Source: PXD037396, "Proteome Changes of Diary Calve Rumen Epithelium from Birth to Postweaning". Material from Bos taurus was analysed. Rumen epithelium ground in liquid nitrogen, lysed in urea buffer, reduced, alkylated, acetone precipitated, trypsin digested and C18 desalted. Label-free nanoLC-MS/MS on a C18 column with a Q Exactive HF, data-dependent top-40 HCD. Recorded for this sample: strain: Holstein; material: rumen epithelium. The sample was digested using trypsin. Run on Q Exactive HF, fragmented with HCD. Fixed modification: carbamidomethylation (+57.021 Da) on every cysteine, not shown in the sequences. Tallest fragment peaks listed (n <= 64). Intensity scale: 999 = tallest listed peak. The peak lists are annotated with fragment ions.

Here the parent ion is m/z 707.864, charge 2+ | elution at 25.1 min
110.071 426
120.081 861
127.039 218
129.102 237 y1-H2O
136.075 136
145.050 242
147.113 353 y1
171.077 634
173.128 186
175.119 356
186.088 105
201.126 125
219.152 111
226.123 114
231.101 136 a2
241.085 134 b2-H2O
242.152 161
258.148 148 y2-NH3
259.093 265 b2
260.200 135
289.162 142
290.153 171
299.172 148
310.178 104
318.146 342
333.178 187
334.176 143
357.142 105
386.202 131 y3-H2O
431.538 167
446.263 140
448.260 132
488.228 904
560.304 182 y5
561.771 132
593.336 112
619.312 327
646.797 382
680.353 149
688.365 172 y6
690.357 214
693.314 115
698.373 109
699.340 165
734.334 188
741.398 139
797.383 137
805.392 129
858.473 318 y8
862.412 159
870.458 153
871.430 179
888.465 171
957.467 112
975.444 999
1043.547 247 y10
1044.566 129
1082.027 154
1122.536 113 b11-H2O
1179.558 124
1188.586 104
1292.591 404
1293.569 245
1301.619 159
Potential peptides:
- EELGQGLQGVEQK [99%]
Modifications: none; Explained intensity: 17%; Cleavages seen: 6 of 12; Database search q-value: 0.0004; Measured neutral mass: 1413.713 Da; Stretches of unproven order: G4-Q5, G6-L7, G9-Q12